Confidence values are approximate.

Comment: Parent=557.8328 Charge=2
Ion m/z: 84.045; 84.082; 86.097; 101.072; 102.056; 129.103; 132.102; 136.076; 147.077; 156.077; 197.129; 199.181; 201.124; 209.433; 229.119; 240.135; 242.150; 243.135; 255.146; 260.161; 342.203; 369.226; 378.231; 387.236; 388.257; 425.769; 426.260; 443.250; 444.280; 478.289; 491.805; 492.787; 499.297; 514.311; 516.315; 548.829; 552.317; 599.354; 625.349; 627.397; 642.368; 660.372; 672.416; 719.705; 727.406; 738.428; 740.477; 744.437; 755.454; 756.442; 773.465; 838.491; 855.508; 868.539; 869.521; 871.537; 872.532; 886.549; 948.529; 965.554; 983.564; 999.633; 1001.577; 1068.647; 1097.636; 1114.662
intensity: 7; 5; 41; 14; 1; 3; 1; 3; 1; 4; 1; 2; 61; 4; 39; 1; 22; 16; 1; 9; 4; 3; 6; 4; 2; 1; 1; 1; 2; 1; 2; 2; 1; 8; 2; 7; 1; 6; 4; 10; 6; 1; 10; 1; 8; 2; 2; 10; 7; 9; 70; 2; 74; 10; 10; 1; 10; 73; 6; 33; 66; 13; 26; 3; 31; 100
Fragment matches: {"132.102": "y1 +L", "260.161": "y2 +Q", "388.257": "y3 +K", "516.315": "y4 +Q", "672.416": "y5 +R", "773.465": "y6 +T", "387.236": "y6++", "886.549": "y7 +I", "999.633": "y8 +L", "229.119": "b2 +DL", "342.203": "b3 +I", "443.250": "b4 +T", "599.354": "b5 +R", "727.406": "b6 +Q", "855.508": "b7 +K", "983.564": "b8 +Q", "242.150": "y2-H2O", "243.135": "y2-NH3", "755.454": "y6-H2O", "756.442": "y6-NH3", "378.231": "y6-H2O++", "868.539": "y7-H2O", "869.521": "y7-NH3", "491.805": "y8-NH3++", "965.554": "b8-H2O", "201.124": "a2", "548.829": "parent-H2O++", "1114.662": "parent", "499.297": "ITRQ internal", "514.311": "TRQK internal", "84.045": "imm(Q-NH3)", "84.082": "imm(K-NH3)", "86.097": "imm(L/I)", "101.072": "imm(Q)"}
Ranked matches:
1) DLITRQKQL [0.99]
Monoisotopic mass: 1113.6506 Da | Cleavages seen: 8 of 8 | Protein match: Mortality factor 4-like protein 1 (MORF4L1, Q9UBU8) | Organism: Homo sapiens | Precursor neutral mass: 1113.651 Da | Residues whose order the peaks leave open: none

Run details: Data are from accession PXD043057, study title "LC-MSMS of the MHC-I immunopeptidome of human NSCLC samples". The sample was obtained from Homo sapiens. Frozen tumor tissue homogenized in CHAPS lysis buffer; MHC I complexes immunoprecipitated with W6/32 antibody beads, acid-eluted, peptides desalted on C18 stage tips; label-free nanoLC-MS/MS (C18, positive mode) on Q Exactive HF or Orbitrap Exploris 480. Recorded for this sample: material: lung tumor tissue; clinical group: non-small cell lung carcinoma; extract: MHC class I immunoprecipitation (W6/32), eluted peptides. Was there a digestion step? No, the peptides were measured without protease treatment.